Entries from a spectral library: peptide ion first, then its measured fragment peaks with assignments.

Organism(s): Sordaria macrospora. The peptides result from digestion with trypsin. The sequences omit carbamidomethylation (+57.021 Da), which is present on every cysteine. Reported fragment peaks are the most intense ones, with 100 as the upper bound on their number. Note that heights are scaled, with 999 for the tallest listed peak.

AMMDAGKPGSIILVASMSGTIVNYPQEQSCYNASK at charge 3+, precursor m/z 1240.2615
[305.182,51] [y3]
[353.219,13]
[355.159,32] [int PQE]
[372.187,24] [int DAGK]
[419.226,67] [y4]
[428.161,14]
[446.171,18]
[449.154,13] [b4]
[468.278,39] [int PGSII]
[483.219,42] [int PQEQ]
[503.226,18] [int NYPQ]
[517.208,16]
[520.188,41] [b5]
[530.250,12] [b11(2+)]
[577.208,41] [b6]
[581.364,27] [int PGSIIL]
[582.284,41] [y5]
[616.254,10]
[630.290,14]
[634.271,11]
[643.340,15] [b13(2+)]
[653.387,13]
[680.429,65]
[692.864,10] [b14(2+)]
[705.305,108] [b7]
[729.365,19]
[730.319,11]
[742.311,47] [y6]
[751.469,32]
[763.895,13]
[772.400,15]
[829.346,119] [y7]
[878.351,11]
[936.582,30]
[940.375,20] [y8-17]
[946.406,12] [b10]
[951.484,14]
[957.403,69] [y8]
[1024.467,15]
[1041.485,11] [b11-18]
[1059.491,55] [b11]
[1060.474,59]
[1078.411,27]
[1086.451,67] [y9]
[1087.437,36]
[1105.603,11]
[1172.584,96] [b12]
[1182.608,13]
[1204.548,12]
[1205.596,15]
[1276.514,15]
[1285.665,60] [b13]
[1286.648,81]
[1293.553,32] [y11-18]
[1294.546,71] [y11-17]
[1295.532,41]
[1311.564,999] [y11]
[1313.560,157]
[1384.729,139] [b14]
[1386.714,18]
[1455.735,108]
[1474.615,35] [y12]
[1474.640,111]
[1475.620,99]
[1476.601,43]
[1542.789,27] [b16]
[1572.632,37]
[1588.667,228] [y13]
[1590.652,73]
[1591.617,12]
[1670.690,36] [y14-17]
[1687.742,255] [y14]
[1689.711,58]
[1761.803,16]
[1800.813,15] [y15]
[2045.853,15]
[2046.917,15]
Certainty: 0.99

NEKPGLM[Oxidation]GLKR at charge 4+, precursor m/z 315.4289
[87.056,225] [a1]
[101.060,41]
[111.044,65]
[126.417,19]
[126.430,15]
[126.468,13]
[127.087,24] [int PG-28]
[129.055,150]
[129.102,438]
[136.039,33]
[139.051,46]
[139.086,64]
[140.035,19]
[143.118,248] [int GL-28]
[147.065,147]
[155.082,179] [int PG]
[157.060,20]
[167.046,26]
[167.082,28]
[168.242,13]
[169.571,22]
[171.113,104] [int GL]
[175.119,273] [y1]
[180.102,40]
[182.603,41]
[183.095,24]
[195.094,25]
[195.114,63]
[197.129,23]
[203.103,61]
[222.124,36]
[223.108,14]
[225.122,16]
[237.163,13] [y4(2+)]
[240.133,114]
[240.172,16]
[244.100,14]
[247.108,14]
[250.119,75]
[268.130,160]
[268.164,53] [int PGL]
[269.162,13]
[278.113,281]
[286.188,20] [y2-17]
[292.129,181]
[293.110,117]
[296.124,349]
[303.214,145] [y2]
[305.917,27]
[310.139,23]
[318.148,24] [int GLM[Oxidation]]
[320.124,301]
[335.224,92]
[338.134,67]
[361.187,81]
[375.171,21] [int GLM[Oxidation]G]
[377.329,29]
[416.296,51] [y3]
[432.188,63]
[435.749,19] [y8-17(2+)]
[449.220,30]
[450.203,60]
[473.321,598] [y4]
[483.300,19]
[507.287,20]
[556.357,570] [y5-64]
[620.355,753] [y5]
[726.460,573] [y7-64]
[733.437,323] [y6]
[790.454,881] [y7]
[823.512,280] [y8-64]
[887.509,999] [y8]
Certainty: 0.99

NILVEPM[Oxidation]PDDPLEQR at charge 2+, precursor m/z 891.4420
[153.103,22]
[155.119,17]
[175.119,35] [y1]
[181.097,23]
[183.113,21]
[185.165,64] [int LV-28]
[191.082,11]
[196.509,30]
[200.139,417] [a2]
[213.160,94] [int LV]
[227.176,10] [int IL]
[228.134,558] [b2]
[229.117,13] [int VE]
[244.093,29]
[245.096,186] [int PM[Oxidation]]
[296.197,12]
[303.178,118] [y2]
[313.223,73] [a3]
[323.209,30] [b3-18]
[324.192,30] [b3-17]
[327.201,22]
[339.166,17]
[341.218,668] [b3]
[342.202,67] [int LVE]
[343.163,15]
[356.129,45]
[357.177,26]
[412.294,14] [a4]
[423.259,13] [b4-17]
[425.242,15]
[428.248,11]
[432.218,26] [y3]
[440.288,164] [b4]
[456.244,44]
[465.269,13]
[470.264,14]
[483.279,10]
[485.231,13] [y8(2+)]
[524.309,18]
[541.335,33] [a5]
[552.300,26] [b5-17]
[558.756,12] [y9(2+)]
[569.330,65] [b5]
[572.202,61] [int PM[Oxidation]PDD]
[607.279,102] [y10(2+)]
[625.328,12] [y5-17]
[642.357,900] [y5]
[683.233,11]
[757.387,173] [y6]
[967.448,10]
[969.464,524] [y8]
[1052.497,16] [y9-64]
[1085.477,15]
[1116.500,35] [y9]
[1132.505,15]
[1149.553,720] [y10-64]
[1166.601,10]
[1195.537,52] [y10-18]
[1196.513,18]
[1198.519,11]
[1213.548,999] [y10]
[1260.581,97]
[1278.595,192] [y11-64]
[1308.696,11]
[1324.583,107] [y11-18]
[1342.596,231] [y11]
[1343.578,13]
[1377.663,113] [y12-64]
[1441.660,158] [y12]
[1490.732,46]
[1554.712,37]
Certainty: 0.99

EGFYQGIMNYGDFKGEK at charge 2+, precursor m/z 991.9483
[136.069,146]
[147.112,61] [y1]
[169.061,29] [b2-18]
[181.097,51]
[187.071,136] [b2]
[197.150,22]
[217.134,37]
[237.122,19]
[244.165,34]
[245.128,25]
[258.144,18] [y2-18]
[275.104,17]
[283.143,58] [int FY-28]
[288.135,55]
[292.129,139] [int YQ]
[299.170,26] [int QGI]
[311.138,36] [int FY]
[316.129,63] [b3-18]
[333.176,175] [y3]
[334.139,255] [b3]
[349.149,55] [int YQG]
[371.167,26]
[380.146,18]
[439.197,24] [int FYQ]
[442.300,46]
[451.197,118]
[461.269,99] [y4]
[468.212,17]
[469.210,71] [a4]
[479.190,85] [b4-18]
[496.220,37] [int GFYQ]
[497.200,65] [b4]
[502.192,34]
[581.206,18]
[597.259,44]
[599.265,40]
[607.248,48] [b5-18]
[608.240,19] [b5-17]
[608.339,250] [y5]
[611.277,18]
[619.248,23]
[625.260,42] [b5]
[634.282,31]
[647.242,22]
[664.271,176] [b6-18]
[665.253,34] [b6-17]
[682.284,53] [b6]
[690.292,33]
[693.322,20]
[698.329,18]
[723.366,41] [y6]
[725.322,17]
[734.846,53] [y13-18(2+)]
[735.336,47] [y13-17(2+)]
[743.851,23] [y13(2+)]
[767.367,21] [a7]
[777.352,45] [b7-18]
[780.389,276] [y7]
[795.358,37] [b7]
[825.379,63] [y14(2+)]
[831.432,54]
[869.429,47]
[874.958,19]
[898.915,17] [y15(2+)]
[911.380,25]
[914.466,54]
[943.450,214] [y8]
[1027.578,67]
[1039.483,22] [y9-18]
[1040.454,67] [b9]
[1042.425,50]
[1057.490,365] [y9]
[1060.423,21]
[1061.440,21]
[1143.623,19]
[1170.526,47] [y10-18]
[1171.501,55] [y10-17]
[1188.527,799] [y10]
[1190.475,22]
[1212.519,42]
[1214.648,59]
[1256.647,46]
[1261.517,24]
[1285.685,85]
[1301.619,164] [y11]
[1323.575,17]
[1340.623,64] [y12-18]
[1341.601,75] [y12-17]
[1358.640,999] [y12]
[1359.661,116]
[1384.751,30]
[1416.711,35]
[1426.742,19]
[1468.675,39] [y13-18]
[1469.671,232] [y13-17]
[1486.702,129] [y13]
[1487.631,17]
[1505.625,24]
[1649.758,91] [y14]
[1963.866,145]
Certainty: 0.99